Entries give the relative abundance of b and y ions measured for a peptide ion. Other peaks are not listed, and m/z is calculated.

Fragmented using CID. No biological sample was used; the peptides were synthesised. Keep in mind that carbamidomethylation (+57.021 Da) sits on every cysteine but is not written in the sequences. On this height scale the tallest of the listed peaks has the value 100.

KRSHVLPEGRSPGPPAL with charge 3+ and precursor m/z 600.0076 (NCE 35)
203.139 ... 1 <y2>
255.151 ... 1 <b4 2+>
285.203 ... 1 <b2>
300.192 ... 2 <y3>
304.685 ... 4 <b5 2+>
361.227 ... 37 <b6 2+>
372.235 ... 1 <b3>
397.245 ... 4 <y4>
409.753 ... 3 <b7 2+>
426.240 ... 1 <y9 2+>
454.266 ... 1 <y5>
474.275 ... 17 <b8 2+>
490.762 ... 1 <y10 2+>
502.785 ... 1 <b9 2+>
509.294 ... 4 <b4>
539.288 ... 100 <y11 2+>
551.319 ... 7 <y6>
580.836 ... 3 <b10 2+>
608.363 ... 6 <b5>
624.352 ... 4 <b11 2+>
638.351 ... 1 <y7>
645.364 ... 1 <y13 2+>
672.878 ... 1 <b12 2+>
701.389 ... 17 <b13 2+>
713.894 ... 1 <y14 2+>
721.447 ... 69 <b6>
749.916 ... 6 <b14 2+>
757.410 ... 1 <y15 2+>
794.452 ... 1 <y8>
798.442 ... 1 <b15 2+>
833.960 ... 14 <b16 2+>
851.473 ... 7 <y9>
947.542 ... 1 <b8>
980.516 ... 4 <y10>
1004.564 ... 1 <b9>
1077.569 ... 30 <y11>
1190.653 ... 1 <y12>
1289.721 ... 1 <y13>

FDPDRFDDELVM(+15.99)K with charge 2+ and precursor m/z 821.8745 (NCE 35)
263.103 ... 1 <b2>
294.148 ... 4 <y2>
360.155 ... 1 <b3>
393.217 ... 1 <y3>
433.202 ... 1 <y7 2+>
447.193 ... 1 <b7 2+>
475.182 ... 1 <b4>
504.707 ... 1 <b8 2+>
506.301 ... 2 <y4>
506.736 ... 2 <y8 2+>
569.228 ... 1 <b9 2+>
584.787 ... 5 <y9 2+>
625.770 ... 1 <b10 2+>
631.283 ... 4 <b5>
635.343 ... 11 <y5>
675.304 ... 2 <b11 2+>
690.827 ... 100 <y11 2+>
748.340 ... 1 <y12 2+>
748.822 ... 2 <b12 2+>
750.370 ... 6 <y6>
778.352 ... 3 <b6>
865.397 ... 1 <y7>
893.379 ... 6 <b7>
1008.406 ... 15 <b8>
1012.466 ... 1 <y8>
1137.448 ... 5 <b9>
1168.567 ... 1 <y9>
1250.532 ... 4 <b10>
1349.601 ... 10 <b11>
1380.646 ... 1 <y11>
1495.673 ... 1 <y12>
1496.636 ... 2 <b12>

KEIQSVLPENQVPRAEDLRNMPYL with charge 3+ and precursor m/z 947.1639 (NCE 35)
295.165 ... 1 <y2>
343.198 ... 1 <b6 2+>
371.229 ... 3 <b3>
392.218 ... 1 <y3>
397.205 ... 1 <y6 2+>
448.266 ... 1 <b8 2+>
453.747 ... 1 <y7 2+>
499.287 ... 2 <b4>
511.260 ... 1 <y8 2+>
523.258 ... 1 <y4>
586.320 ... 1 <b5>
611.300 ... 1 <y10 2+>
637.301 ... 1 <y5>
683.372 ... 1 <b12 2+>
685.388 ... 7 <b6>
689.351 ... 1 <y11 2+>
737.877 ... 6 <y12 2+>
787.411 ... 2 <y13 2+>
793.403 ... 1 <y6>
798.472 ... 11 <b7>
809.949 ... 1 <b14 2+>
845.468 ... 1 <b15 2+>
851.441 ... 1 <y14 2+>
895.525 ... 1 <b8>
906.487 ... 52 <y7>
908.462 ... 21 <y15 2+>
909.989 ... 9 <b16 2+>
967.503 ... 40 <b17 2+>
972.983 ... 2 <y16 2+>
1021.510 ... 100 <y17 2+>
1021.514 ... 100 <y8>
1024.567 ... 4 <b9>
1078.052 ... 67 <y18 2+>
1102.095 ... 1 <b19 2+>
1127.586 ... 24 <y19 2+>
1138.610 ... 2 <b10>
1150.556 ... 1 <y9>
1159.117 ... 1 <b20 2+>
1171.102 ... 55 <y20 2+>
1221.593 ... 1 <y10>
1224.637 ... 2 <b21 2+>
1235.131 ... 25 <y21 2+>
1266.669 ... 1 <b11>
1291.673 ... 33 <y22 2+>
1354.695 ... 1 <b23 2+>
1356.195 ... 22 <y23 2+>
1365.737 ... 2 <b12>
1377.694 ... 1 <y11>
1462.790 ... 1 <b13>
1474.747 ... 1 <y12>
1573.816 ... 1 <y13>
1618.891 ... 1 <b14>
1689.928 ... 1 <b15>
1701.874 ... 1 <y14>
1815.917 ... 1 <y15>
1818.971 ... 1 <b16>
1933.998 ... 1 <b17>

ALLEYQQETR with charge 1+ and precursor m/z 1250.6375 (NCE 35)
405.209 ... 1 <y3>
427.255 ... 2 <b4>
533.268 ... 4 <y4>
590.318 ... 3 <b5>
661.326 ... 4 <y5>
718.377 ... 4 <b6>
824.390 ... 100 <y6>
846.436 ... 4 <b7>
953.432 ... 6 <y7>
975.478 ... 5 <b8>
1066.516 ... 8 <y8>
1076.526 ... 3 <b9>
1179.600 ... 3 <y9>

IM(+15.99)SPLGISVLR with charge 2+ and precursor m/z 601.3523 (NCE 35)
175.119 ... 1 <y1>
261.127 ... 27 <b2>
288.203 ... 3 <y2>
294.197 ... 1 <y5 2+>
348.159 ... 16 <b3>
379.250 ... 1 <y7 2+>
387.271 ... 3 <y3>
427.777 ... 3 <y8 2+>
445.212 ... 1 <b4>
471.293 ... 7 <y9 2+>
474.303 ... 31 <y4>
544.810 ... 9 <y10 2+>
558.296 ... 4 <b5>
587.388 ... 5 <y5>
615.317 ... 1 <b6>
644.409 ... 13 <y6>
728.401 ... 14 <b7>
757.493 ... 2 <y7>
815.433 ... 1 <b8>
854.546 ... 49 <y8>
914.502 ... 2 <b9>
941.578 ... 100 <y9>
1027.586 ... 3 <b10>
1088.613 ... 1 <y10>

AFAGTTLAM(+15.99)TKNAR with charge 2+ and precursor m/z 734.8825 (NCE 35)
219.113 ... 4 <b2>
246.156 ... 11 <y2>
290.150 ... 3 <b3>
347.171 ... 5 <b4>
360.199 ... 19 <y3>
404.211 ... 4 <y7 2+>
448.219 ... 4 <b5>
460.753 ... 5 <y8 2+>
488.294 ... 17 <y4>
511.277 ... 12 <y9 2+>
549.267 ... 8 <b6>
555.287 ... 3 <b11 2+>
561.800 ... 14 <y10 2+>
589.342 ... 32 <y5>
590.311 ... 42 <y11 2+>
612.308 ... 4 <b12 2+>
625.830 ... 100 <y12 2+>
647.827 ... 2 <b13 2+>
662.351 ... 9 <b7>
699.364 ... 22 <y13 2+>
736.377 ... 1 <y6>
807.414 ... 87 <y7>
880.423 ... 3 <b9>
920.498 ... 44 <y8>
981.471 ... 4 <b10>
1021.546 ... 46 <y9>
1109.566 ... 6 <b11>
1122.594 ... 11 <y10>
1179.615 ... 16 <y11>
1223.609 ... 14 <b12>
1250.652 ... 10 <y12>
1294.646 ... 7 <b13>

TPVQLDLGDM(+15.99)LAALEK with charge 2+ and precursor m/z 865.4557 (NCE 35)
276.155 ... 6 <y2>
298.176 ... 9 <b3>
389.239 ... 18 <y3>
426.235 ... 19 <b4>
460.277 ... 29 <y4>
482.244 ... 1 <y9 2+>
531.314 ... 14 <y5>
538.786 ... 1 <y10 2+>
539.319 ... 19 <b5>
596.300 ... 1 <y11 2+>
644.398 ... 10 <y6>
652.842 ... 1 <y12 2+>
654.346 ... 35 <b6>
716.871 ... 7 <y13 2+>
766.405 ... 8 <y14 2+>
767.430 ... 20 <b7>
791.433 ... 21 <y7>
814.932 ... 18 <y15 2+>
824.451 ... 13 <b8>
906.460 ... 19 <y8>
939.478 ... 16 <b9>
963.482 ... 100 <y9>
1076.566 ... 56 <y10>
1086.514 ... 8 <b10>
1191.593 ... 91 <y11>
1199.598 ... 7 <b11>
1270.635 ... 14 <b12>
1304.677 ... 58 <y12>
1341.672 ... 14 <b13>
1432.735 ... 22 <y13>
1454.756 ... 9 <b14>
1531.804 ... 8 <y14>
1583.799 ... 5 <b15>
1628.856 ... 1 <y15>

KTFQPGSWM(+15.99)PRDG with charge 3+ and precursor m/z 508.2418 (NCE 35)
174.087 ... 1 <y3 2+>
189.113 ... 1 <b3 2+>
191.066 ... 1 <y2>
222.614 ... 13 <y4 2+>
230.150 ... 1 <b2>
253.142 ... 1 <b4 2+>
296.131 ... 6 <y5 2+>
301.668 ... 2 <b5 2+>
330.179 ... 3 <b6 2+>
347.167 ... 2 <y3>
373.695 ... 5 <b7 2+>
377.218 ... 3 <b3>
389.171 ... 12 <y6 2+>
432.687 ... 3 <y7 2+>
444.220 ... 100 <y4>
461.198 ... 6 <y8 2+>
466.735 ... 12 <b8 2+>
505.277 ... 1 <b4>
509.724 ... 1 <y9 2+>
540.253 ... 41 <b9 2+>
573.753 ... 1 <y10 2+>
588.779 ... 1 <b10 2+>
591.255 ... 17 <y5>
602.330 ... 1 <b5>
647.288 ... 2 <y11 2+>
659.351 ... 7 <b6>
666.830 ... 2 <b11 2+>
697.812 ... 5 <y12 2+>
724.343 ... 1 <b12 2+>
746.383 ... 5 <b7>
777.335 ... 6 <y6>
864.367 ... 3 <y7>
921.388 ... 2 <y8>
932.462 ... 4 <b8>
1018.441 ... 1 <y9>
1079.498 ... 2 <b9>